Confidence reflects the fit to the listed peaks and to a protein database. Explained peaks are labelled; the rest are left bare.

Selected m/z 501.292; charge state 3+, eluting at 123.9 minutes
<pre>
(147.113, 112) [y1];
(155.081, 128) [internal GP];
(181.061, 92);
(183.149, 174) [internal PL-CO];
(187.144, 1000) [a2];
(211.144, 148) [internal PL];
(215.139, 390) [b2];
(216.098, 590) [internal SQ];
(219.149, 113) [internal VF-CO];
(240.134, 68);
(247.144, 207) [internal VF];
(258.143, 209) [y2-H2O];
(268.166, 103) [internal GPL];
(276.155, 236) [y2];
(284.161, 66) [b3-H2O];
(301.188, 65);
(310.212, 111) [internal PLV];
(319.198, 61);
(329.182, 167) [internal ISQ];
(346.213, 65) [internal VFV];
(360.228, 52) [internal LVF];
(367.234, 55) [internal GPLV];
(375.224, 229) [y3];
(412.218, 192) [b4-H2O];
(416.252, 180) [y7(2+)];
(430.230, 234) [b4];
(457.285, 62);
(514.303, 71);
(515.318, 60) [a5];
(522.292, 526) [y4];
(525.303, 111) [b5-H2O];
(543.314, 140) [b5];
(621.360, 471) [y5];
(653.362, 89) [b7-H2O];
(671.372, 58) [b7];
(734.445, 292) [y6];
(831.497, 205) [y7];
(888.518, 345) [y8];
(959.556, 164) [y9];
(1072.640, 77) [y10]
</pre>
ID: TISQIAGPLVFVEK
ID confidence: confident
Mods: none
Formula: C70H116N16O20
Calculated monoisotopic mass: 1500.8552 Da
Cleavages seen: 11 of 13
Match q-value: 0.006
Measured neutral mass: 1500.854 Da
Cleavage: one end was not made by the enzyme
Stretches of unproven order: T1-I2, S3-Q4

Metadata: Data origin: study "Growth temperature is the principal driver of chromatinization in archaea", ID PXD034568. Experimental condition: organism: Methanomassiliicoccus luminyensis; strain: DSM 25720; material: cells; extract: whole cell extract; time: 10 days growth. The digestion used trypsin. These are HCD spectra acquired on Q Exactive.